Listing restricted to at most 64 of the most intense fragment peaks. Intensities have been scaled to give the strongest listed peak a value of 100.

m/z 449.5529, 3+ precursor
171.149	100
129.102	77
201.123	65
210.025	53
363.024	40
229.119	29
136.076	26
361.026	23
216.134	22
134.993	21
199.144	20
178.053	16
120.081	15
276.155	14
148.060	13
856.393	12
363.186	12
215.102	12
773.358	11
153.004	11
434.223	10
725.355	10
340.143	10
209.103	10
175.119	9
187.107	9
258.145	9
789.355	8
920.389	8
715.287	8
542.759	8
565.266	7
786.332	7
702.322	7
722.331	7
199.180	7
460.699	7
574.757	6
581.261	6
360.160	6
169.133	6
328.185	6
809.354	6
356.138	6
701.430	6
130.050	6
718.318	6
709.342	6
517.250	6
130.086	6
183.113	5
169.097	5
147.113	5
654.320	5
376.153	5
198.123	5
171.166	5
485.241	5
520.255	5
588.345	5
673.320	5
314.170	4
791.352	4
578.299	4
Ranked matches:
1) VVDLMAHM(ox)ASKE 55%
2) VVDLM(ox)AHMASKE 45%
Protein match: Glyceraldehyde-3-phosphate dehydrogenase (GAPDH, P04406) | Position in protein: 324-335 | Neutral mass: 1345.637 Da
Peak labels for the first candidate:
mz,ion
148.060,y(1)
276.155,y(2)
363.186,y(3)
434.223,y(4)
581.261,y(5)
718.318,y(6)
789.355,y(7)
920.389,y(8)
460.699,y(8)++
517.250,y(9)++
574.757,y(10)++
199.144,b(2)
314.170,b(3)
130.050,y(1)-H2O
258.145,y(2)-H2O
209.103,y(4)-NH3++
654.320,y(6)-CH4SO
725.355,y(7)-CH4SO
856.393,y(8)-CH4SO
485.241,y(9)-CH4SO++
542.759,y(10)-CH4SO++
171.149,a(2)
328.185,internal-VDL
340.143,internal-MAH
356.138,internal-AHM(ox)
360.160,internal-DLM

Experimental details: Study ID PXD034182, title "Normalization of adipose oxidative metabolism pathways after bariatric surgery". The analysed material came from Homo sapiens. Experimental condition: material: subcutaneous abdominal adipose tissue; clinical group: morbid obesity; time: baseline (at surgery). The digesting enzyme was trypsin. Acquisition details: instrument Q Exactive HF, fragmentation HCD.